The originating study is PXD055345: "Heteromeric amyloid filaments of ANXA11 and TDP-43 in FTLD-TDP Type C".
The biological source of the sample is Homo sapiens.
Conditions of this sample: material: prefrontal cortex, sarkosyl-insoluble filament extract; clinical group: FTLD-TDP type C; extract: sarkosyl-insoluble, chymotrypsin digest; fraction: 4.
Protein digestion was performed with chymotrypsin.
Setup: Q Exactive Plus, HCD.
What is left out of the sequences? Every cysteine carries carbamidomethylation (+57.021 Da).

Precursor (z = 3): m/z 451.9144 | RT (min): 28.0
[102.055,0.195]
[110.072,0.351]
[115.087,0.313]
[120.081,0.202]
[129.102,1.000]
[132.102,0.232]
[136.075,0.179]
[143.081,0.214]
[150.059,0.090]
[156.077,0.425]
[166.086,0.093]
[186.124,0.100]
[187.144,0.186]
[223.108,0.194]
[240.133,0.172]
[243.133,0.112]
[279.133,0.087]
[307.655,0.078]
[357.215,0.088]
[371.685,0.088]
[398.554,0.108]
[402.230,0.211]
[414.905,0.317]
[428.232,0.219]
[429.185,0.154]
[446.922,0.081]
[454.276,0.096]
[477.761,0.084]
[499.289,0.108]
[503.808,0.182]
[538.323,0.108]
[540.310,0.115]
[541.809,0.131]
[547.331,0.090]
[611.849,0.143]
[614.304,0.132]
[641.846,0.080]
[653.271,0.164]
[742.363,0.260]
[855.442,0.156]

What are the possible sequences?
AAEKVIGAGKSWH [0.99]

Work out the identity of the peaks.
156.08: y1
110.07: Imm-H
115.09: a2
742.36: y7
428.23: y8^2
143.08: b2
102.06: Imm-E
855.44: y8
429.19: y3
614.30: y5
541.81: y10^2
499.29: b5
454.28: b10-18^2
357.22: EKV internal
371.69: y7^2
477.76: y9^2
641.85: y12^2
307.66: y5^2

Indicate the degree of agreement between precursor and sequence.
The calculated value is m/z 451.9140, and the resulting error is +0.9 ppm.

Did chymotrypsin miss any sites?
1 altogether: after W12.